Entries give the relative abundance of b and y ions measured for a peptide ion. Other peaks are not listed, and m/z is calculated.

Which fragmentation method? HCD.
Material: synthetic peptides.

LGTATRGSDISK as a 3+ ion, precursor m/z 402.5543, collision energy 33
546.7858 = 100 = y11(2+)
234.1448 = 30 = y2
518.2751 = 29 = y10(2+)
147.1128 = 25 = y1
347.2289 = 14 = y3
859.4268 = 13 = b9
171.1128 = 10 = b2
467.7513 = 9 = y9(2+)
432.2327 = 5 = y8(2+)
606.3093 = 2 = y6
462.2558 = 2 = y4
863.4581 = 2 = y8
934.4952 = 2 = y9

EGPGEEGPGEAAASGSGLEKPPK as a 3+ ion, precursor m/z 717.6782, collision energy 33
341.2183 = 100 = y3
939.3690 = 58 = b10
999.5469 = 48 = y10
1010.4061 = 40 = b11
912.5149 = 36 = y9
284.1241 = 26 = b3
470.1881 = 25 = b5
934.4553 = 24 = y20(2+)
1081.4432 = 22 = b12
244.1656 = 22 = y2
1070.5841 = 21 = y11
500.2771 = 20 = y10(2+)
469.3133 = 19 = y4
768.4614 = 15 = y7
341.1456 = 13 = b4
535.7957 = 13 = y11(2+)
147.1128 = 12 = y1
855.4935 = 12 = y8
598.3559 = 10 = y5
456.7611 = 10 = y9(2+)
711.4399 = 10 = y6
1152.4803 = 9 = b13
187.0713 = 8 = b2

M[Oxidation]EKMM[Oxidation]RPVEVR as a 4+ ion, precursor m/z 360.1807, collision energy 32
274.1874 = 100 = y2
403.2299 = 45 = y3
599.3511 = 41 = y5
175.1190 = 38 = y1
378.2298 = 22 = y6(2+)
451.7475 = 19 = y7(2+)
300.1792 = 12 = y5(2+)
502.2984 = 11 = y4
430.8934 = 10 = y10(3+)
405.1802 = 2 = b3
518.2429 = 1 = b8(2+)

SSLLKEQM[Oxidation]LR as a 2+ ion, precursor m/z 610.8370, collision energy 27
692.3396 = 100 = y5
820.4346 = 94 = y6
288.1554 = 85 = b3
467.2629 = 56 = y7(2+)
523.8050 = 46 = y8(2+)
933.5186 = 41 = y7
410.7209 = 34 = y6(2+)
401.2395 = 32 = b4
563.2970 = 31 = y4
567.3210 = 19 = y9(2+)
658.3770 = 19 = b6
175.1190 = 14 = y1
175.0713 = 8 = b2
288.2030 = 4 = y2
786.4356 = 4 = b7
529.3344 = 3 = b5

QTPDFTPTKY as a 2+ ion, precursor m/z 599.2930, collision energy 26
484.7398 = 100 = y8(2+)
968.4724 = 77 = y8
508.2766 = 57 = y4
230.1135 = 56 = b2
609.3243 = 20 = y5
310.1761 = 16 = y2
182.0812 = 10 = y1
756.3926 = 10 = y6
871.4196 = 8 = y7
535.2637 = 5 = y9(2+)
411.2238 = 4 = y3
508.7560 = 3 = b9(2+)
1069.5200 = 2 = y9
690.3093 = 1 = b6
888.4098 = 1 = b8
589.2617 = 1 = b5
1016.5048 = 1 = b9
442.1932 = 1 = b4
378.7000 = 1 = y6(2+)

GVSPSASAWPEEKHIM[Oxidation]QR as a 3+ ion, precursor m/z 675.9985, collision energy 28
891.9332 = 100 = y15(2+)
157.0972 = 79 = b2
592.2980 = 70 = y9(2+)
843.3995 = 64 = b9
843.4069 = 64 = y14(2+)
764.3723 = 54 = y12(2+)
244.1292 = 35 = b3
685.3377 = 34 = y10(2+)
799.8908 = 33 = y13(2+)
935.4492 = 31 = y16(2+)
732.3493 = 30 = b14(2+)
1183.5889 = 16 = y9
720.8563 = 16 = y11(2+)
175.1190 = 10 = y1

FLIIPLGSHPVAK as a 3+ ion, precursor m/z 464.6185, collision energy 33
453.2638 = 100 = y9(2+)
695.3835 = 54 = y7
261.1598 = 49 = b2
905.5203 = 45 = y9
414.2711 = 27 = y4
808.4676 = 25 = y8
218.1499 = 12 = y2
374.2438 = 9 = b3
509.8058 = 8 = y10(2+)
404.7374 = 7 = y8(2+)
551.3300 = 6 = y5
147.1128 = 6 = y1
638.3621 = 4 = y6
348.1954 = 2 = y7(2+)
317.2183 = 2 = y3
1018.6044 = 1 = y10
487.3279 = 1 = b4
276.1686 = 1 = y5(2+)
207.6392 = 1 = y4(2+)
319.6847 = 1 = y6(2+)

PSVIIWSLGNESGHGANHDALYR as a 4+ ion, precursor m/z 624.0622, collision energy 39
284.1605 = 100 = b3
397.2445 = 73 = b4
522.3035 = 69 = y4
175.1190 = 58 = y1
1016.4908 = 57 = y9
185.0921 = 52 = b2
799.3588 = 42 = y15(2+)
577.2785 = 41 = y10(2+)
637.3304 = 35 = y5
649.3052 = 27 = y12(2+)
510.3286 = 24 = b5
888.4323 = 21 = y7
774.3893 = 20 = y6
338.1823 = 20 = y2
508.7491 = 19 = y9(2+)
899.4168 = 17 = y17(2+)
855.9008 = 15 = y16(2+)
605.7892 = 13 = y11(2+)
959.4694 = 13 = y8
451.2664 = 11 = y3
387.6983 = 10 = y6(2+)
770.8480 = 10 = y14(2+)
1153.5497 = 9 = y10
783.4399 = 9 = b7
713.8265 = 8 = y13(2+)
1210.5712 = 8 = y11
1297.6033 = 7 = y12
992.4564 = 6 = y18(2+)

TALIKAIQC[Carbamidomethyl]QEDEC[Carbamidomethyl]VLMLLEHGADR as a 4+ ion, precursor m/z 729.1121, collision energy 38
797.3900 = 100 = y7
555.2634 = 90 = y5
1041.5146 = 87 = y9
175.1190 = 85 = y1
173.0921 = 84 = b2
684.3060 = 80 = y6
910.4741 = 79 = y8
1154.5986 = 63 = y10
418.2045 = 60 = y4
286.1761 = 47 = b3
598.3923 = 27 = b6
711.4763 = 17 = b7
521.2609 = 16 = y9(2+)
1253.6671 = 15 = y11
707.3525 = 14 = y12(2+)
399.2602 = 12 = b4
455.7407 = 12 = y8(2+)
839.5349 = 11 = b8

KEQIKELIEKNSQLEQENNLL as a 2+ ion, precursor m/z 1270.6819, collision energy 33
982.5931 = 100 = b8
499.2875 = 92 = b4
869.5091 = 80 = b7
627.3824 = 64 = b5
1111.6357 = 54 = b9
756.4250 = 50 = b6
386.2034 = 48 = b3
1148.5927 = 42 = b19(2+)
970.0284 = 32 = b16(2+)
1205.1346 = 31 = b20(2+)
258.1448 = 29 = b2
1091.5712 = 25 = b18(2+)
1034.5497 = 24 = b17(2+)
905.9991 = 21 = b15(2+)
1239.7307 = 21 = b10
784.9358 = 11 = b13(2+)
1353.7737 = 11 = b11
730.3730 = 11 = y6
957.4944 = 10 = y16(2+)
1429.7281 = 10 = y12
245.1860 = 8 = y2
720.9065 = 7 = b12(2+)

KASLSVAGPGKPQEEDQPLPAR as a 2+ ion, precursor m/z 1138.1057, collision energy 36
1279.6277 = 100 = y11
681.4042 = 75 = y6
1618.8184 = 41 = y15
1561.7969 = 33 = y14
1689.8555 = 30 = y16
553.3456 = 28 = y5
343.2088 = 24 = y3
925.4738 = 16 = y8
657.3930 = 12 = b7
586.3559 = 12 = b6
175.1190 = 12 = y1
796.4312 = 10 = y7
996.5837 = 9 = b11
400.2554 = 9 = b4
487.2875 = 8 = b5
1788.9238 = 8 = y17
714.4145 = 8 = b8
1407.7227 = 8 = y12
200.1394 = 7 = b2
287.1714 = 7 = b3
1054.5164 = 6 = y9
809.9128 = 6 = y15(2+)
1875.9559 = 5 = y18
246.1561 = 5 = y2
845.4314 = 4 = y16(2+)

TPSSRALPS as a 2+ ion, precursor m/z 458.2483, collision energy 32
203.1026 = 100 = y2
717.3890 = 81 = y7
407.7245 = 64 = y8(2+)
713.3940 = 56 = b7
814.4418 = 25 = y8
630.3569 = 17 = y6
199.1077 = 14 = b2
600.3100 = 12 = b6
357.2007 = 7 = b7(2+)
529.2729 = 3 = b5
405.7271 = 3 = b8(2+)
300.6586 = 2 = b6(2+)
543.3250 = 2 = y5
316.1867 = 2 = y3
106.0499 = 1 = y1
286.1397 = 1 = b3
359.1981 = 1 = y7(2+)